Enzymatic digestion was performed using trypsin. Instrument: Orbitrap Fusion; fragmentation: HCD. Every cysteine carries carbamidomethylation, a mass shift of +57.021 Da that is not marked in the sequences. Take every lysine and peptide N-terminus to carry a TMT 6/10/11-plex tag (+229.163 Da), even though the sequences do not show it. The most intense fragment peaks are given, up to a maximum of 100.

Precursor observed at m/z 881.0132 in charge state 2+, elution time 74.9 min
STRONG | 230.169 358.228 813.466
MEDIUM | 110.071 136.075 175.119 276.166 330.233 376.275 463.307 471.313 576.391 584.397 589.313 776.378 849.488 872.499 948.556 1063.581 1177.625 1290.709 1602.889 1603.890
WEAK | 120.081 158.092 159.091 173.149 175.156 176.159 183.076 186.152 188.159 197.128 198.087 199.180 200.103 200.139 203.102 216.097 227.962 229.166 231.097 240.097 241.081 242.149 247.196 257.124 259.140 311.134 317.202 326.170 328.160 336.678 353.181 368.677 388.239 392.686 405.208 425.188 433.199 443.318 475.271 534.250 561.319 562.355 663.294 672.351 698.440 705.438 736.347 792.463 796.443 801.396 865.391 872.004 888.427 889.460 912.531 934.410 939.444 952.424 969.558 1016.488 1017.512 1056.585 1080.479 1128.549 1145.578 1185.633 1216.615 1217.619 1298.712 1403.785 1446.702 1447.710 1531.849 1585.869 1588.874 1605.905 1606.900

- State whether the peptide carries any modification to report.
  No, none to report.

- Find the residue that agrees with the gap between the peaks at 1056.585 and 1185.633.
  The gap comes to 129.048. The residue that fits is glutamate (E), residue mass 129.043.

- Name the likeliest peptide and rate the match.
  QILNDVGSELSK
ID confidence: 99%

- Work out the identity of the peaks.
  [(376.275, "y1"), (463.307, "y2"), (576.391, "y3"), (705.438, "y4"), (792.463, "y5"), (849.488, "y6"), (948.556, "y7"), (1063.581, "y8"), (1177.625, "y9"), (589.313, "y9 2+"), (1290.709, "y10"), (1403.785, "y11"), (358.228, "b1"), (471.313, "b2"), (584.397, "b3"), (698.440, "b4"), (813.466, "b5"), (912.531, "b6"), (969.558, "b7"), (1056.585, "b8"), (1185.633, "b9"), (1298.712, "b10"), (796.443, "b5-NH3"), (330.233, "a1"), (443.318, "a2"), (872.004, "precursor-H2O 2+"), (872.499, "precursor-NH3 2+"), (230.169, "cleaved tag")]

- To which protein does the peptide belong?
  COP9 signalosome complex subunit 4 (CSN4, Q9V345), residues 71 to 82.

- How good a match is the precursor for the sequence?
  The error is +1.9 ppm relative to the theoretical m/z of 881.0116.

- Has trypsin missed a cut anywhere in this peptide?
  No site was missed.